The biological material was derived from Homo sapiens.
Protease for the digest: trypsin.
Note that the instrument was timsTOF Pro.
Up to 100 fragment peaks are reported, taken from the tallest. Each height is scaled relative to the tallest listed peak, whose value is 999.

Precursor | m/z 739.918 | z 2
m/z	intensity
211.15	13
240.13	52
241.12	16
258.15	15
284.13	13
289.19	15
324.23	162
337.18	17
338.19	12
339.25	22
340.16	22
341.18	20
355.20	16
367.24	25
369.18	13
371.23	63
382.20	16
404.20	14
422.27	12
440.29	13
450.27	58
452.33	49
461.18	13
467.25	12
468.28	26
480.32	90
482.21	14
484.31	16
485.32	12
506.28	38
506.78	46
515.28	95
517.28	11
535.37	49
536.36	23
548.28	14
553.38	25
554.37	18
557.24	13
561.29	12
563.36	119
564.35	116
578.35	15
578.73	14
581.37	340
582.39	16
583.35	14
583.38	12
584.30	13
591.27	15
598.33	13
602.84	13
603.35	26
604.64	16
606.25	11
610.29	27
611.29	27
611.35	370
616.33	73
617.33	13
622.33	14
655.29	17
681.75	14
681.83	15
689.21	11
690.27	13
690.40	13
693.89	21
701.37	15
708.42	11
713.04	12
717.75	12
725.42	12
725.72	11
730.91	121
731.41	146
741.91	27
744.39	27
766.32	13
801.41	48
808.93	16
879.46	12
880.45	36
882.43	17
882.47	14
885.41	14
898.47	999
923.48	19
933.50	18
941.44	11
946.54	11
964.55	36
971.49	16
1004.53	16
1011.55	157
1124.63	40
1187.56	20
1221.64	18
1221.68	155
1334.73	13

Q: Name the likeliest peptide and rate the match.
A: EKPLLPGQTPEAAK
Confidence: 0.99

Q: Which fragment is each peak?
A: y3 at 289.19, y5 at 515.28, y6 at 616.33, y7 at 744.39, y8 at 801.41, y9 at 898.47, y10 at 1011.55, y10^2+ at 506.28, y11 at 1124.63, y12 at 1221.68, y12^2+ at 611.35, b2 at 258.15, b3 at 355.20, b4 at 468.28, b5 at 581.37, b9 at 964.55, y6-H2O at 598.33, y9-H2O at 880.45, y12-NH3^2+ at 602.84, b2-H2O at 240.13, b2-NH3 at 241.12, b3-H2O at 337.18, b4-H2O at 450.27, b5-H2O at 563.36, b9-H2O at 946.54, p-H2O^2+ at 730.91, p-NH3^2+ at 731.41, int(PLL) at 324.23, int(PEAA) at 369.18, int(KPLL) at 452.33, int(PGQTPE) at 610.29

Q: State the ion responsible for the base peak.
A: The signal at m/z 898.47 corresponds to y9, namely the last 9 residues (PGQTPEAAK), charge 1+.